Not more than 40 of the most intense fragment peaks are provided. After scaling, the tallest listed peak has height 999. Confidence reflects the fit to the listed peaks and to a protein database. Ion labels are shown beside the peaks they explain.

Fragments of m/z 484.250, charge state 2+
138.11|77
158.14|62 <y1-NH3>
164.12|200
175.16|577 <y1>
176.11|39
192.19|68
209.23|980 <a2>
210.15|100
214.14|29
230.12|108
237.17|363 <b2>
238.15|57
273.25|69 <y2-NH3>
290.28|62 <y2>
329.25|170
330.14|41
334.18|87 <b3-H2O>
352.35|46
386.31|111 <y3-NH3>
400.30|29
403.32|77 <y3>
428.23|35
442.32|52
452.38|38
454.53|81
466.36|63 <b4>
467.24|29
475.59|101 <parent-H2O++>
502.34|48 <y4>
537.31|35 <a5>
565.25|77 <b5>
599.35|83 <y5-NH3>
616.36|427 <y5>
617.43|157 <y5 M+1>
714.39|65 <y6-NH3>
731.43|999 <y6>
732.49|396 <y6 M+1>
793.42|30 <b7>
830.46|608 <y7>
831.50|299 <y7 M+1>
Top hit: HVDNVLDR 99%
Modified residues: none
Theoretical neutral mass: 966.4883 Da
Matched intensity: 83%
Order not shown by the fragments: none

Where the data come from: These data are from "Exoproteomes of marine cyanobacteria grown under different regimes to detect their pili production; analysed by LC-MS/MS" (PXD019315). Organism(s): Synechococcus sp. Experimental condition: strain: WH7803; genotype: wild type; medium: ASW medium. Cleavage enzyme: trypsin. MS2 spectra: HCD, acquired on Orbitrap Fusion. Fragments were measured at unit resolution, so match them within 0.5 m/z.